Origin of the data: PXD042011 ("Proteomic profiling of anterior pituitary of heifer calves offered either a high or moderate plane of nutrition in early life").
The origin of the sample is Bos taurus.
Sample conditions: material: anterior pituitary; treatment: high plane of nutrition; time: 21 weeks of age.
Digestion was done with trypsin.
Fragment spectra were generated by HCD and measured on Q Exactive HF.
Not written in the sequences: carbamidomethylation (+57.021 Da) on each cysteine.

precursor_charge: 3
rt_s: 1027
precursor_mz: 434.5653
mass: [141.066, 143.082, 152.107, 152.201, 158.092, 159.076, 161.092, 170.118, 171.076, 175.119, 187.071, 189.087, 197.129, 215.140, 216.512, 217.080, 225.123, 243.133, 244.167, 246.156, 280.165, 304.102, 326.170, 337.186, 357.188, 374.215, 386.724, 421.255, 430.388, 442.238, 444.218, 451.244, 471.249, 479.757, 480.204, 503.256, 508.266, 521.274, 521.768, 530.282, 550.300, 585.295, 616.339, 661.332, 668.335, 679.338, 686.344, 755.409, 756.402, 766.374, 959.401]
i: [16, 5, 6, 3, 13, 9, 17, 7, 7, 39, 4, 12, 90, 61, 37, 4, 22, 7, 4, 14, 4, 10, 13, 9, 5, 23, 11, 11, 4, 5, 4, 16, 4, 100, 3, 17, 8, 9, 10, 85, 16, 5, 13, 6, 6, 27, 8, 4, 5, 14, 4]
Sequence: ELTGERLEQAR
Chance of being right: 0.99
Monoisotopic mass: 1300.6735 Da
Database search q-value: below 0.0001
Protein match: Pro-opiomelanocortin (POMC, P01190)
Organism: Bos taurus
Residues the ladder does not order: E1-L2
Annotated peaks: y1+ 175.12, y2+ 246.16, y3+ 374.22, y4+ 503.26, y5+ 616.34, y6++ 386.72, y7++ 451.24, y8++ 479.76, y9++ 530.28, b2+ 243.13, b6+ 686.34, y1-NH3+ 158.09, y3-NH3+ 357.19, y6-NH3+ 755.41, y7-H2O++ 442.24, y8-NH3++ 471.25, y9-H2O++ 521.27, y9-NH3++ 521.77, b2-H2O+ 225.12, b3-H2O+ 326.17, b6-H2O+ 668.34, a2+ 215.14, internal-TG-H2O 141.07, internal-TG 159.08, internal-GE 187.07, internal-TGER 444.22